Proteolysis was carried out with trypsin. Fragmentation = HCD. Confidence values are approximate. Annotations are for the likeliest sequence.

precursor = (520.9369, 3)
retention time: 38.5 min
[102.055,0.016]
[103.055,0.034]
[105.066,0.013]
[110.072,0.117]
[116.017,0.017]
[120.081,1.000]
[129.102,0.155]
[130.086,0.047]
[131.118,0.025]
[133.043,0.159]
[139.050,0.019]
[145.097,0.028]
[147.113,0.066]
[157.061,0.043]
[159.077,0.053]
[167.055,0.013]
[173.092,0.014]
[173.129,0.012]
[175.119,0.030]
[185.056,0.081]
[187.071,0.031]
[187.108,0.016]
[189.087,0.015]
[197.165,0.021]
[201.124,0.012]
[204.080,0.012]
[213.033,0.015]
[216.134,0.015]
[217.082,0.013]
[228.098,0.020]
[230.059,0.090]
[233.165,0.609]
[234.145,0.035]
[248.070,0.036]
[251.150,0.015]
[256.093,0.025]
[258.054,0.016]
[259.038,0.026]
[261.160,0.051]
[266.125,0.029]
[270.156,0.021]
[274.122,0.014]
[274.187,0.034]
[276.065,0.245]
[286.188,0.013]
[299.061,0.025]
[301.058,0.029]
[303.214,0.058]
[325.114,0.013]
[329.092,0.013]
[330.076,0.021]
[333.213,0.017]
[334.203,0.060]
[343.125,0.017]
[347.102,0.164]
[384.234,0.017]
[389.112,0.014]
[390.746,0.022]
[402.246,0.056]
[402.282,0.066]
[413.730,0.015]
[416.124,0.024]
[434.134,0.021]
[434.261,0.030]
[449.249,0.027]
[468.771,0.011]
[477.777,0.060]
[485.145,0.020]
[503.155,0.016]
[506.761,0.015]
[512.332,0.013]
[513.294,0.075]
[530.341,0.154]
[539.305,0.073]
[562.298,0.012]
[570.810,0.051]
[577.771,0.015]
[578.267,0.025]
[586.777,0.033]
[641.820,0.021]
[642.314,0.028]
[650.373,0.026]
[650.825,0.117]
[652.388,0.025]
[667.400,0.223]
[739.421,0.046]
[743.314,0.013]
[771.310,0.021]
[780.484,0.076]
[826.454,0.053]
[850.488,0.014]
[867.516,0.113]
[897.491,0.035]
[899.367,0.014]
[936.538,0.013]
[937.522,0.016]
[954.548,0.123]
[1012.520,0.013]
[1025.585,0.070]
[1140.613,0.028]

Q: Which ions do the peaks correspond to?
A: 147.11: y1 | 303.21: y2 | 402.28: y3 | 530.34: y4 | 667.40: y5 | 334.20: y5^2+ | 780.48: y6 | 390.75: y6^2+ | 867.52: y7 | 434.26: y7^2+ | 954.55: y8 | 477.78: y8^2+ | 1025.59: y9 | 513.29: y9^2+ | 1140.61: y10 | 570.81: y10^2+ | 650.83: y11^2+ | 261.16: b2 | 129.10: y1-H2O | 130.09: y1-NH3 | 286.19: y2-NH3 | 512.33: y4-H2O | 650.37: y5-NH3 | 850.49: y7-NH3 | 936.54: y8-H2O | 937.52: y8-NH3 | 468.77: y8-H2O^2+ | 562.30: y10-NH3^2+ | 641.82: y11-H2O^2+ | 642.31: y11-NH3^2+ | 233.17: a2 | 159.08: int(AS) | 173.13: int(SL-CO) | 187.07: int(DA) | 201.12: int(SL) | 248.07: int(C[Carbamidomethyl]D-CO) | 251.15: int(LH) | 266.13: int(HQ) | 274.12: int(IC[Carbamidomethyl]) | 276.07: int(C[Carbamidomethyl]D) | 347.10: int(C[Carbamidomethyl]DA) | 384.23: int(QVR) | 434.13: int(C[Carbamidomethyl]DAS) | 110.07: imm H | 120.08: imm F | 133.04: imm C(cam)

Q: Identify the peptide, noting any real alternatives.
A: FIC[Carbamidomethyl]DASSLHQVRK
ID confidence: confident
Other candidates: n/a

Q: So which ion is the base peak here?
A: At m/z 120.081 the ion is imm F, which denotes the immonium ion of phenylalanine.